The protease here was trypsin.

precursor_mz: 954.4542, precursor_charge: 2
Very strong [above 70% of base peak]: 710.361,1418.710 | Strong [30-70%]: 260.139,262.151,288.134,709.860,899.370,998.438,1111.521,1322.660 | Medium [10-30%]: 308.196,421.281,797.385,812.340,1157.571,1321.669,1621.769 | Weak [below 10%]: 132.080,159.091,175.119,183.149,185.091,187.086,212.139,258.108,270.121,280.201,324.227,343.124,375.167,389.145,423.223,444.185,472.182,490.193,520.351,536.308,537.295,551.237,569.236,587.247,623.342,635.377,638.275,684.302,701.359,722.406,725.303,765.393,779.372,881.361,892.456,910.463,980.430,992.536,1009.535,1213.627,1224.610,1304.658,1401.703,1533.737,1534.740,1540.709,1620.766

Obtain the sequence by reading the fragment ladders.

Precursor record: m/z 954.4542 | charge 2+ | neutral mass 1906.894 Da.

y ladder, read from the C-terminal end, beginning with water plus a proton (19.018):
y1 175.119: +156.101 = R
y2 262.151: +87.032 = S
y 551.237: +289.086 = a gap that fits C(+57.02) + E (order open)
y 638.275: +87.038 = S
y 725.303: +87.028 = S
y 812.340: +87.037 = S
y 899.370: +87.030 = S
y 998.438: +99.068 = V
y 1111.521: +113.083 = L/I
y 1224.610: +113.089 = L/I
y 1321.669: +97.059 = P
y 1418.710: +97.041 = P
y 1533.737: +115.027 = D
y 1620.766: +87.029 = S
Delta (MH+ - last y): 287.14 = a gap that fits M + R, or T + W (order open)

b series | from N-terminus | start H+ (1.007):
b2 288.134: +287.127 = a gap that fits M + R, or T + W (order open)
b3 375.167: +87.033 = S
b4 490.193: +115.026 = D
b5 587.247: +97.054 = P
b6 684.302: +97.055 = P
b7 797.385: +113.083 = L/I
b8 910.463: +113.078 = L/I
b9 1009.535: +99.072 = V

That gives {287.127}SDPPLLVSSSS{289.086}SR; these steps do not settle the rest. I and L are not distinguished.

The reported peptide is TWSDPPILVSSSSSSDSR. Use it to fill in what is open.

287.127 = TW (calculated 287.127)
289.086 = SSD (calculated 289.091)
Peptide mass: 1906.891 Da (calculated).

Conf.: 99%
Marked peaks: 1418.710 (y14) | 899.370 (y9) | 998.438 (y10) | 1111.521 (y11) | 288.134 (b2) | 709.860 (y14(2+)) | 260.139 (a2) | 262.151 (y2) | 1321.669 (y13) | 812.340 (y8) | 421.281 (internal-PPIL) | 308.196 (internal-PPI) | 797.385 (b7) | 910.463 (b8) | 520.351 (internal-PPILV) | 1009.535 (b9) | 1620.766 (y16) | 1224.610 (y12) | 725.303 (y7) | 490.193 (b4) | 1534.740 (y15 13C) | 472.182 (b4-H2O) | 638.275 (y6) | 1533.737 (y15) | 159.091 (W immonium) | 375.167 (b3) | 551.237 (y5) | 569.236 (b5-H2O) | 779.372 (b7-H2O) | 892.456 (b8-H2O) | 587.247 (b5) | 324.227 (internal-PIL) | 175.119 (y1) | 684.302 (b6) | 389.145 (internal-WSD) | 881.361 (y9-H2O) | 423.223 (internal-DPPI) | 980.430 (y10-H2O) | 270.121 (b2-H2O)